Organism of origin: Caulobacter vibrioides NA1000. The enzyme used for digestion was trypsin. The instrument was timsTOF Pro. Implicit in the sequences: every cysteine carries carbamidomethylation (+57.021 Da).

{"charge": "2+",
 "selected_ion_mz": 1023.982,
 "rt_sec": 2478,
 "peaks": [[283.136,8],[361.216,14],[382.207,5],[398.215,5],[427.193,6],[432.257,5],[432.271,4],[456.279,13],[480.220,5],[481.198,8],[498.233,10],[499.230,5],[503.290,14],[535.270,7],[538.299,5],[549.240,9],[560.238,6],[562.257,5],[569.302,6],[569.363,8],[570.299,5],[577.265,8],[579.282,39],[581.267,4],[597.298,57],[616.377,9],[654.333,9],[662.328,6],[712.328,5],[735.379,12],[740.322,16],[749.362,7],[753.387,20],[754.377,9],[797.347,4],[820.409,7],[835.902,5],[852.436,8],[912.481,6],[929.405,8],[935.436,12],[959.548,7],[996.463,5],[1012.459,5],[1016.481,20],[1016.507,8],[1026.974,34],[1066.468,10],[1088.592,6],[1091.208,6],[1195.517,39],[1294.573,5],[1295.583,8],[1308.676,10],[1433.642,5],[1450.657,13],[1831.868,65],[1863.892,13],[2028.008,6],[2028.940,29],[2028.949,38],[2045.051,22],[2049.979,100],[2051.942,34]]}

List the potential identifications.
GSAPNAVGVVEMDASIMDGAR
Conf.: 99%

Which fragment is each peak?
382.21 PNAV internal, 427.19 b(5), 480.22 b(6)-H2O, 481.20 b(6)-NH3, 498.23 b(6), 538.30 PNAVGV internal, 549.24 y(5), 569.30 a(7), 579.28 b(7)-H2O, 597.30 b(7), 662.33 y(6), 735.38 b(9)-H2O, 749.36 y(7), 753.39 b(9), 820.41 y(8), 935.44 y(9), 1066.47 y(10), 1195.52 y(11), 1294.57 y(12), 1433.64 y(14)-NH3, 1450.66 y(14), 1831.87 y(18)
Probable second peptide in the scan: AIYDNYGYETEILAASVR, 2+, precursor 1024.50. Ions: 432.26 y(4), 503.29 y(5), 577.27 b(5), 616.38 y(6), 740.32 b(6), 797.35 b(7), 959.55 y(9), 1088.59 y(10), 1308.68 y(12)